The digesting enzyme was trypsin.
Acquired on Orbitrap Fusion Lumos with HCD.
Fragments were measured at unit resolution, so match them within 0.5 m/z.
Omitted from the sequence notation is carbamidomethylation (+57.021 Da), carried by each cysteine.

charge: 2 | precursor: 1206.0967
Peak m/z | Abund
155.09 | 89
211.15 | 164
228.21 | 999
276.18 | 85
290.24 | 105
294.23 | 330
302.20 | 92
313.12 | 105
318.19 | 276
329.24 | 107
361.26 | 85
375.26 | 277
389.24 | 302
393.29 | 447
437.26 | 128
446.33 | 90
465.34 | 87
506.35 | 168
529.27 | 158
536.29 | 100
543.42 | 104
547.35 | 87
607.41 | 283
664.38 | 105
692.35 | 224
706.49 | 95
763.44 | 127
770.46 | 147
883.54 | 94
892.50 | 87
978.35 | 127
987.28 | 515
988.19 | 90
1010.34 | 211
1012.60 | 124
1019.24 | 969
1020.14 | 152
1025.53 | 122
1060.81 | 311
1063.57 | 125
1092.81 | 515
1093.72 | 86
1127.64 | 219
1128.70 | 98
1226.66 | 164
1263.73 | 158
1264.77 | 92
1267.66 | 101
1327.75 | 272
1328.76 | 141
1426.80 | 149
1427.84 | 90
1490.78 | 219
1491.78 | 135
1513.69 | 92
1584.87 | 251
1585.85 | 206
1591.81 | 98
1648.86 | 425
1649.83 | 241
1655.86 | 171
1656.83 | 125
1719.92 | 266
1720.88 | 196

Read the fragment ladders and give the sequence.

Precursor (2+) at m/z 1206.0967: neutral mass 2410.179 Da.

y series read C-terminus first; origin at water plus a proton (19.018):
y2 294.23: +275.21 = a gap (could be C(+57.02) + D, or F + K/Q, or K/Q + M(+15.99), in either order)
y3 393.29: +99.06 = V
y4 506.35: +113.06 = L/I
y5 607.41: +101.06 = T
y6 770.46: +163.05 = Y
y7 883.54: +113.08 = L/I
y8 1012.60: +129.06 = E
y9 1127.64: +115.04 = D
y10 1226.66: +99.02 = V
y11 1327.75: +101.09 = T
y12 1490.78: +163.03 = Y
y13 1591.81: +101.03 = T
y14 1648.86: +57.05 = G
y15 1719.92: +71.06 = A
Step from the final y ion to the whole peptide (MH+): 691.27 = an open gap

With a proton (1.007) as the starting point, the b ladder from the N-terminus reads:
b2 228.21: +227.20 = a gap (could be A + R, or K/Q + V, or L/I + N, in either order)
b3 375.26: +147.05 = F
b5 529.27: +154.01 = a gap (could be G + P, in either order)
b6 692.35: +163.08 = Y
b7 763.44: +71.09 = A

Combined: [227.20]F[154.01]YAGTYTVDELYTLV[275.21]. These steps give only the mass of each gap. Any L could be I.

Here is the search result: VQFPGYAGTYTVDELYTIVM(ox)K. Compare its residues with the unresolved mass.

227.20: VQ, 227.127 by calculation
154.01: PG, 154.074 by calculation
275.21: M(ox)K, 275.130 by calculation
Total: 2410.177 Da calculated, 2410.179 Da from the precursor.

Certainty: 0.99
What each peak is:
m/z 211.15: b2-NH3
m/z 228.21: b2
m/z 276.18: y2-H2O
m/z 294.23: y2
m/z 375.26: b3
m/z 393.29: y3
m/z 506.35: y4
m/z 529.27: b5
m/z 607.41: y5
m/z 664.38: a6 or y11 2+
m/z 692.35: b6
m/z 763.44: b7
m/z 770.46: y6
m/z 883.54: y7
m/z 1012.60: y8
m/z 1019.24: y18 2+
m/z 1092.81: y19 2+
m/z 1127.64: y9
m/z 1128.70: y9 isotope
m/z 1226.66: y10
m/z 1267.66: b12-NH3
m/z 1327.75: y11
m/z 1328.76: y11 isotope
m/z 1490.78: y12
m/z 1491.78: y12 isotope
m/z 1591.81: y13
m/z 1648.86: y14
m/z 1649.83: y14 isotope
m/z 1719.92: y15
m/z 1720.88: y15 isotope